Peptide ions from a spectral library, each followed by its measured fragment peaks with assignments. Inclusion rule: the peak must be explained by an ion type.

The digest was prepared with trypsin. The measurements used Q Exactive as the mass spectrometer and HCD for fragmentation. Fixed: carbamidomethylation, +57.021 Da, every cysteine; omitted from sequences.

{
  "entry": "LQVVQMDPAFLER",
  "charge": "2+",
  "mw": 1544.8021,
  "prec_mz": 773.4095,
  "peakList": {"120.081": [8, "F immonium"], "171.149": [4, "int VV-CO"], "175.119": [11, "y1"], "199.144": [5, "int VV"], "214.154": [4, "a2"], "225.123": [12, "b2-NH3"], "228.134": [10, "int QV"], "242.150": [100, "b2"], "304.161": [4, "y2"], "327.202": [8, "int QVV"], "341.218": [53, "b3"], "412.294": [4, "a4"], "417.246": [6, "y3"], "440.286": [9, "b4"], "544.763": [4, "y9-H2O++"], "568.343": [3, "b5"], "732.403": [75, "y6"], "847.429": [23, "y7"], "978.470": [28, "y8"], "1088.515": [3, "y9-H2O"], "1089.506": [8, "y9-NH3"], "1106.528": [43, "y9"], "1205.598": [40, "y10"], "1304.666": [27, "y11"]}
}
Estimated probability: 99%

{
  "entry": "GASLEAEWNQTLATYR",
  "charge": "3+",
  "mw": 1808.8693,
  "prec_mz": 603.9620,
  "peakList": {"129.066": [16, "b2"], "136.076": [8, "Y immonium"], "159.092": [30, "W immonium"], "173.128": [30, "int SL-CO"], "175.119": [19, "y1"], "198.087": [11, "b3-H2O"], "201.087": [10, "int EA"], "201.123": [19, "int SL"], "216.098": [24, "b3"], "243.134": [9, "int LE"], "301.129": [10, "int WN"], "311.171": [17, "b4-H2O"], "330.129": [8, "int EAE"], "338.181": [11, "y2"], "439.229": [35, "y3"], "440.215": [15, "b5-H2O"], "458.228": [14, "b5"], "510.267": [100, "y4"], "568.283": [9, "y9-NH3++"], "623.351": [83, "y5"], "640.294": [9, "b7-H2O"], "724.399": [72, "y6"], "834.446": [9, "y7-H2O"], "835.431": [9, "y7-NH3"], "852.457": [23, "y7"], "948.490": [9, "y8-H2O"], "949.482": [12, "y8-NH3"], "966.501": [19, "y8"], "1152.579": [8, "y9"]}
}
Estimated probability: 99%